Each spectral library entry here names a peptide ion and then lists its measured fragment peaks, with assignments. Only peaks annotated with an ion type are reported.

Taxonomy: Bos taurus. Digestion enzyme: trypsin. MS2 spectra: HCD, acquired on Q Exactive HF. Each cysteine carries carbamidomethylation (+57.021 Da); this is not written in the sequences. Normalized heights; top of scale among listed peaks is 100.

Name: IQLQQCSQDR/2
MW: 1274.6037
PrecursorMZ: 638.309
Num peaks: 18
175.1188 35 y1
214.1544 10 a2
225.1232 20 b2-NH3
242.1497 75 b2
290.1450 5 y2
355.2348 8 b3
505.2334 14 y4
572.7587 12 y9-H2O 2+
665.2640 29 y5
776.2943 12 y6-NH3
793.3234 42 y6
903.3729 5 y7-H2O
904.3482 13 y7-NH3
921.3815 49 y7
1017.4449 7 y8-NH3
1034.4650 100 y8
1145.4929 11 y9-NH3
1162.5222 6 y9
How sure: secure, 99%